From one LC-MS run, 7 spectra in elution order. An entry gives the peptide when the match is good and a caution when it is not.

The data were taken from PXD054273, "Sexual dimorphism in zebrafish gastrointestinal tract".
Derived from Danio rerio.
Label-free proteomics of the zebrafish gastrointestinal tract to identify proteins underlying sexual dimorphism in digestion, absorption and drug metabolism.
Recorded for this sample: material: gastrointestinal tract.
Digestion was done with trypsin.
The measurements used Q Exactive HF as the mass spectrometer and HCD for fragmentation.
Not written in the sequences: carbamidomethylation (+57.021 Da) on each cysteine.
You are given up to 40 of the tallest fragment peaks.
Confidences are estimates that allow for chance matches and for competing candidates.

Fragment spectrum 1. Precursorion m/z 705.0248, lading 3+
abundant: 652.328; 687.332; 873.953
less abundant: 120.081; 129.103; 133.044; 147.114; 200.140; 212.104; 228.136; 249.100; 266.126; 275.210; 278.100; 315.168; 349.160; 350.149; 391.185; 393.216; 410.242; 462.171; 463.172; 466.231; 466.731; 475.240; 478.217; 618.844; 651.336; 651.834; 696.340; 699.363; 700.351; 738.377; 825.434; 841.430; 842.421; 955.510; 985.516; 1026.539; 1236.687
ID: QHTPPGVCPLAGNSVHADKK, probability 90%
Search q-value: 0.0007
Organism: Danio rerio
Order taken from the database: Q1-H2, P5-C8, P9-L10, G12-D18
Peak labels:
m/z 129.10: y1-H2O
m/z 133.04: Imm-C(cam)
m/z 147.11: y1
m/z 249.10: b2-NH3
m/z 266.13: b2
m/z 275.21: y2
m/z 315.17: int(ADK)
m/z 349.16: b3-H2O
m/z 350.15: b3-NH3
m/z 618.84: y12²⁺
m/z 699.36: prec-NH3³⁺
m/z 700.35: b7-NH3
m/z 825.43: y16²⁺
m/z 873.95: y17²⁺
m/z 955.51: y9
m/z 1026.54: y10
m/z 1236.69: y12

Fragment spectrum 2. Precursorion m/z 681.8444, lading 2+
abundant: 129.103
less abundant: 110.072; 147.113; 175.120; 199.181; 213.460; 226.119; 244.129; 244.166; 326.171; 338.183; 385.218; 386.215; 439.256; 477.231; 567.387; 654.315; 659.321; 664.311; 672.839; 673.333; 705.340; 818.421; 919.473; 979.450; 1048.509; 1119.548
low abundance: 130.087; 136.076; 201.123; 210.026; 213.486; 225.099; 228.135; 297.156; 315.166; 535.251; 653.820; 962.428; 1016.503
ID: DKAETLLDNSEK, probability 99%
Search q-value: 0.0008
Organism: Danio rerio
Order taken from the database: D1-K2, N9-E11
Peak labels:
m/z 129.10: y1-H2O
m/z 130.09: y1-NH3
m/z 147.11: y1
m/z 226.12: b2-H2O
m/z 244.13: b2
m/z 297.16: b3-H2O
m/z 315.17: b3
m/z 386.22: b7²⁺
m/z 477.23: y4
m/z 672.84: prec-H2O²⁺
m/z 673.33: prec-NH3²⁺
m/z 705.34: y6
m/z 818.42: y7
m/z 919.47: y8
m/z 1048.51: y9
m/z 1119.55: y10

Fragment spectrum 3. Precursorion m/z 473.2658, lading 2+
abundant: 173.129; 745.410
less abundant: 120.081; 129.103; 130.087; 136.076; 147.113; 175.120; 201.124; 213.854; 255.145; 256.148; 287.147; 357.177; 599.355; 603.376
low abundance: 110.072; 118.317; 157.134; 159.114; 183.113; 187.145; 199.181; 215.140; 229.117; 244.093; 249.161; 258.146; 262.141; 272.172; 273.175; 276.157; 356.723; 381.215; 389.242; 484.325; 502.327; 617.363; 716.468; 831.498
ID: TVDQLIEK, probability 99%
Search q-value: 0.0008
Organism: Danio rerio
Order taken from the database: T1-V2, D3-Q4
Peak labels:
m/z 129.10: y1-H2O
m/z 130.09: y1-NH3
m/z 147.11: y1
m/z 173.13: a2
m/z 183.11: b2-H2O
m/z 201.12: b2
m/z 258.15: y2-H2O
m/z 276.16: y2
m/z 357.18: int(DQL)
m/z 389.24: y3
m/z 502.33: y4
m/z 745.41: y6

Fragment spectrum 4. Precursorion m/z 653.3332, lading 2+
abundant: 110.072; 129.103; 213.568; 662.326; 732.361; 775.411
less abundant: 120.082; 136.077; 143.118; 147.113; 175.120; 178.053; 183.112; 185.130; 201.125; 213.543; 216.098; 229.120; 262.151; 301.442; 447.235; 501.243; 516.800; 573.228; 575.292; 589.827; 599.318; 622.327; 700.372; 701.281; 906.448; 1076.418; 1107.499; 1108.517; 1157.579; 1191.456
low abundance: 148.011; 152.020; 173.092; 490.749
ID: LATNMLSQNASR, probability 99%
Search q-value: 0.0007
Organism: Danio rerio
Order taken from the database: L1-A2, T3-N4, N9-A10
Peak labels:
m/z 175.12: y1
m/z 185.13: b2
m/z 262.15: y2
m/z 447.24: y4
m/z 575.29: y5
m/z 662.33: y6
m/z 775.41: y7
m/z 906.45: y8

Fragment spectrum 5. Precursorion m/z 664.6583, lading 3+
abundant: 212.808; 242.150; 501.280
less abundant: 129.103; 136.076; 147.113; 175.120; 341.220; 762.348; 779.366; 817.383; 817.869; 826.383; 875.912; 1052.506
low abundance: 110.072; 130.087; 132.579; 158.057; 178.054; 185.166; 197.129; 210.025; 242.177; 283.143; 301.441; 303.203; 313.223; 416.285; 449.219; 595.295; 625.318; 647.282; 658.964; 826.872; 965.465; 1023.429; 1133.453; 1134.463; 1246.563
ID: GALVQGGYGHSSVYDPQTR, probability 99%
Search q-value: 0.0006
Organism: Danio rerio
Order taken from the database: G1-L3, G6-G9, S12-V13, Y14-D15, P16-T18
Peak labels:
m/z 110.07: Imm-H
m/z 136.08: Imm-Y
m/z 175.12: y1
m/z 242.15: b3
m/z 313.22: a4
m/z 341.22: b4
m/z 501.28: y4
m/z 595.30: y10²⁺
m/z 762.35: y14²⁺
m/z 779.37: y6
m/z 817.38: y15-H2O²⁺
m/z 817.87: y15-NH3²⁺
m/z 826.38: y15²⁺
m/z 875.91: y16²⁺
m/z 965.47: y8
m/z 1052.51: y9

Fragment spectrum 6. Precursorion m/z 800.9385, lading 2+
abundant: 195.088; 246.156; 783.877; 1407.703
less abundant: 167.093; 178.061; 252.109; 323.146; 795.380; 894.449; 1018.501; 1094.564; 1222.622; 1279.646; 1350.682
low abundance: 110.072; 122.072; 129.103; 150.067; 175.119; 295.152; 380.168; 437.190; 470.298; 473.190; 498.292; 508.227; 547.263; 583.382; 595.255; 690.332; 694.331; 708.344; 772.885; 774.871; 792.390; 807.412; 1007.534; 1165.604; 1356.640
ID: IKDLLPSGAIDAMTR, probability 60%
Peak labels:
m/z 175.12: y1
m/z 470.30: b4
m/z 583.38: b5
m/z 1018.50: y10
Probably co-isolated: GHGAGGASIVTFWDAR (2+, m/z 801.39): b2 195.09, y2 246.16, b3 252.11, b4 323.15, b5 380.17, b6 437.19, b7 508.23, y4 547.26, b8 595.26, y5 694.33, b9 708.34, y6 795.38, b10 807.41, y7 894.45, y8 1007.53, y9 1094.56, y10 1165.60, y11 1222.62, y12 1279.65, y13 1350.68, b14 1356.64, y14 1407.70

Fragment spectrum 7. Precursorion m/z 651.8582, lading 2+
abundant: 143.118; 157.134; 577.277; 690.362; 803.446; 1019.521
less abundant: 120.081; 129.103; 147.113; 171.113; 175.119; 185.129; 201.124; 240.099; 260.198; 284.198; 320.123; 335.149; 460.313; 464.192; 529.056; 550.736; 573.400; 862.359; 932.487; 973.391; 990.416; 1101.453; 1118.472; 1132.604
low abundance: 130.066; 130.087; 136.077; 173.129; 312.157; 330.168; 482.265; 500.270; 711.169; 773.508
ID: GILSELLLECR, probability 99%
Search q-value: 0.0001
Organism: Danio rerio
Order taken from the database: G1-I2
Peak labels:
m/z 143.12: a2
m/z 171.11: b2
m/z 173.13: int(LS-CO)
m/z 175.12: y1
m/z 201.12: int(LS)
m/z 284.20: b3
m/z 312.16: int(LSE-H2O)
m/z 330.17: int(LSE)
m/z 335.15: y2
m/z 464.19: y3
m/z 482.27: b5-H2O
m/z 500.27: b5
m/z 577.28: y4
m/z 690.36: y5
m/z 803.45: y6
m/z 932.49: y7
m/z 1019.52: y8
m/z 1132.60: y9